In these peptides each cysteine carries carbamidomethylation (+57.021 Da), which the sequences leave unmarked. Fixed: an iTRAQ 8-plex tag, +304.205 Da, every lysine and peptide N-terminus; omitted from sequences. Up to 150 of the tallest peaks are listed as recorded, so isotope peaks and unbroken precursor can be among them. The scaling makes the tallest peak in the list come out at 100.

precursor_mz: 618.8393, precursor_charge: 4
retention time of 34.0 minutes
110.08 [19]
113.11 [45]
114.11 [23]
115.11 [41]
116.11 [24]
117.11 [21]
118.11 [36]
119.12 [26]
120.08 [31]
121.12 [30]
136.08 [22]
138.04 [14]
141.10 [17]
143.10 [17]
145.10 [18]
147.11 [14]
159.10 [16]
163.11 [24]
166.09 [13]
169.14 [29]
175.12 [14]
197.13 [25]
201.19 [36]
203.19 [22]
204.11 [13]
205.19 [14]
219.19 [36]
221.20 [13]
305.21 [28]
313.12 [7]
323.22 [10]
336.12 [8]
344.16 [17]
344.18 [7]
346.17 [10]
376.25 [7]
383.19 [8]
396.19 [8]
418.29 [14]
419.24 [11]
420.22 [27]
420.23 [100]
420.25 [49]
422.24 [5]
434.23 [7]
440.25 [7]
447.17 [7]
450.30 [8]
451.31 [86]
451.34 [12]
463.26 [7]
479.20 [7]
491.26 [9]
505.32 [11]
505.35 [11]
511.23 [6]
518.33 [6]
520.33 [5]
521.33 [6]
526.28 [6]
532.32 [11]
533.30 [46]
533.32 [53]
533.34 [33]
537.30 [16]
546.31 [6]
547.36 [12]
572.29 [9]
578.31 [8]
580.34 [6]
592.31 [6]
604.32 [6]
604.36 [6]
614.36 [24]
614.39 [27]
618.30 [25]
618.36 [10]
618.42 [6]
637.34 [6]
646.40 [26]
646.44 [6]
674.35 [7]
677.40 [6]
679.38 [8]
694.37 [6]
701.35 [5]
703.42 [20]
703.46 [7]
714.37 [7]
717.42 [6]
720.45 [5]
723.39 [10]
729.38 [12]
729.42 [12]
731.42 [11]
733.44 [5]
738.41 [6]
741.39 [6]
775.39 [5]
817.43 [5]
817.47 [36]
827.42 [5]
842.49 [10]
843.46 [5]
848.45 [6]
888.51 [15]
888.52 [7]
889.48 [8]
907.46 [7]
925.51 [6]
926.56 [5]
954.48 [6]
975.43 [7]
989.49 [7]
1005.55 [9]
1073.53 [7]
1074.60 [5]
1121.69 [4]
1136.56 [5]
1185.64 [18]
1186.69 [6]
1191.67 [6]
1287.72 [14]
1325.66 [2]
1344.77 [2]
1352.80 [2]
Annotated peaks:
* 451.31 = y(1)
* 614.39 = y(2)
* 729.42 = y(3)
* 842.49 = y(4)
* 1185.64 = y(7)
* 420.23 = b(1)
* 533.32 = b(2)
* 646.40 = b(3)
* 703.42 = b(4)
* 817.47 = b(5)
* 888.51 = b(6)
* 1186.69 = b(9)
* 1287.72 = b(10)
* 505.32 = a(2)
* 344.16 = int PVM[Oxidation]
* 305.21 = cleaved tag
* 113.11 = reporter ion
* 114.11 = reporter ion
* 115.11 = reporter ion
* 116.11 = reporter ion
* 117.11 = reporter ion
* 118.11 = reporter ion
* 119.12 = reporter ion
* 121.12 = reporter ion
Sequence: DLIGNAQGLTPVM[Oxidation]LDYK
Confidence: almost certain
Modifications: oxidation on M13; Molecular formula: C96[13C]14H182N26[15N]2O33S; Theoretical neutral mass: 2471.3555 Da; Precursor mass error: -11.1 ppm; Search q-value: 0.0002; Protein: Phosphoserine aminotransferase (Ahy_Scaffold1g107191, A0A444WUY4); Location: 273-289; Protein's organism: Arachis hypogaea; Order not fixed by the main ion series: Q7-L9, P11-M13

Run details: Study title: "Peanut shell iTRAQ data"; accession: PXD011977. Sample organism: Arachis hypogaea. Conditions of this sample: run type: fraction series; material: shell; extract: high-pH reversed-phase peptide fraction; itraq channels: mixed treatment conditions. Digestion was done with trypsin. The instrument was TripleTOF 5600.